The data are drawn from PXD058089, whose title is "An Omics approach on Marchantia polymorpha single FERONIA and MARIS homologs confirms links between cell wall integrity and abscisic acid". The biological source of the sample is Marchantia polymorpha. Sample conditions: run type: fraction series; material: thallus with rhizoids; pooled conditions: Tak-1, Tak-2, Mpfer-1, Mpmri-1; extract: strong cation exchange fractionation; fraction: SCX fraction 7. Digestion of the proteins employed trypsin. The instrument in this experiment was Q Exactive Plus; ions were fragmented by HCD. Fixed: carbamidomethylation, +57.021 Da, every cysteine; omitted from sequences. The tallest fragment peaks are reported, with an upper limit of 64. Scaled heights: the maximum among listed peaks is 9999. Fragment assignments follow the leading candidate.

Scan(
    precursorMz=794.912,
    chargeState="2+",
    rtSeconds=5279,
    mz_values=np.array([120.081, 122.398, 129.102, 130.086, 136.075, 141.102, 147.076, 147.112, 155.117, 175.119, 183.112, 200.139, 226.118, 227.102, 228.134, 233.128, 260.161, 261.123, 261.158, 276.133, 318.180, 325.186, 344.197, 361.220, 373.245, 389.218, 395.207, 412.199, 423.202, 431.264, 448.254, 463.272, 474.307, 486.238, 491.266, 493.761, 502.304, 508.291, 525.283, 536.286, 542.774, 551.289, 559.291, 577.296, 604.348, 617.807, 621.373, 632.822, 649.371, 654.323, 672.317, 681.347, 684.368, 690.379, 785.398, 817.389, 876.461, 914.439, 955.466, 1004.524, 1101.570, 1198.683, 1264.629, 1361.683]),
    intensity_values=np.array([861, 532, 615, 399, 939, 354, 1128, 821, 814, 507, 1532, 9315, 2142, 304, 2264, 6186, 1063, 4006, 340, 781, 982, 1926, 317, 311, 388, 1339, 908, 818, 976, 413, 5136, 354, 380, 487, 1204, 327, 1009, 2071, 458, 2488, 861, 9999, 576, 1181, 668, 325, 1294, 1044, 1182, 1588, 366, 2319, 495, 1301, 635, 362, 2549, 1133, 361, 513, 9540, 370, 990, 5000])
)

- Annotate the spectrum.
  imm. F at 120.081, y1-H2O+ at 129.102, y1-NH3+ at 130.086, imm. Y at 136.075, y1+ at 147.112, a2+ at 200.139, internal PQ at 226.118, internal EP at 227.102, b2+ at 228.134, internal PY-CO at 233.128, internal PY at 261.123, b3+ at 325.186, internal PQW at 412.199, y4+ at 448.254, y8-H2O++ at 493.761, internal PQWL at 525.283, y9-NH3++ at 542.774, y9++ at 551.289, y5-H2O+ at 559.291, y5+ at 577.296, y10++ at 632.822, internal PQWLE at 654.323, internal PYPQW at 672.317, y11++ at 681.347, y6+ at 690.379, internal PYPQWL at 785.398, y7+ at 876.461, y8+ at 1004.524, y9+ at 1101.570, y10+ at 1264.629, y11+ at 1361.683

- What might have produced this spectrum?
  NLPYPQWLEPGFK
Confidence in the match: near certain
Runners-up: none found

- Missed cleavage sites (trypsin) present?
  No, none.

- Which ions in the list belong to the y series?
  y1, y4, y5, y6, y7, y8, y9, y10 and y11.

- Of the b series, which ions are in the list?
  b2 and b3.